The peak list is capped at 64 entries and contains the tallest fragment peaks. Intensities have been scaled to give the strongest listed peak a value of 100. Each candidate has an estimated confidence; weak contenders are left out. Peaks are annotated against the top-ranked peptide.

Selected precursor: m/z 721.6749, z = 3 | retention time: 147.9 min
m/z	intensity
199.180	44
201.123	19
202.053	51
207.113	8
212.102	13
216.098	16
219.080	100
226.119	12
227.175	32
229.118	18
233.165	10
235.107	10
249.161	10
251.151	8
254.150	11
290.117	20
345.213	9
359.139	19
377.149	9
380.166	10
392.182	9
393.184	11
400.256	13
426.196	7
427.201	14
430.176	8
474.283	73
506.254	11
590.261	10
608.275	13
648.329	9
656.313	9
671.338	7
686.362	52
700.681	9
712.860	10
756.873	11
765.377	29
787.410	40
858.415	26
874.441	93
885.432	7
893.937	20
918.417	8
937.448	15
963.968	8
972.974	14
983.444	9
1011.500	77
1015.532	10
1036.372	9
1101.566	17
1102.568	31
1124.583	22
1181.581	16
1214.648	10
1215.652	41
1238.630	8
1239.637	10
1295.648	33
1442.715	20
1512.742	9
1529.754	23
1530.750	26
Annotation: 207.11 (int SF-CO), 219.08 (b2), 226.12 (b3-CH4SO), 235.11 (int SF), 251.15 (int LH), 290.12 (b3), 359.14 (b4-H2O), 377.15 (b4), 430.18 (b5-H2O), 474.28 (y3), 506.25 (y8²⁺), 648.33 (y11²⁺), 686.36 (y5), 712.86 (y12-H2O²⁺), 765.38 (y13²⁺), 787.41 (y6), 858.42 (y14²⁺), 874.44 (y7), 893.94 (y15²⁺), 937.45 (y16²⁺), 963.97 (y17-H2O²⁺), 972.97 (y17²⁺), 1011.50 (y8), 1124.58 (y9), 1238.63 (y10), 1239.64 (y10 13C), 1295.65 (y11), 1442.72 (y12), 1529.75 (y13), 1530.75 (y13 13C)
Assignment: AM[Oxidation]ASAWSFGNLHSTPDWLR
Confidence: 0.99
Calculated mass: 2162.0004 Da
Share of listed intensity explained: 61%
Bond coverage: 14 of 18
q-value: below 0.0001
Observed mass: 2162.003 Da
Order not fixed by the main ion series: A1-M2, P15-D16, W17-R19

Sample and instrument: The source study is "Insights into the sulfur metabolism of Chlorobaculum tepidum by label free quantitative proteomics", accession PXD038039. Sampled organism(s): Chlorobaculum tepidum TLS. The sample: material: whole cell lysate; time: 40 hours post incubation. The peptides come from proteins digested with trypsin. These are HCD spectra.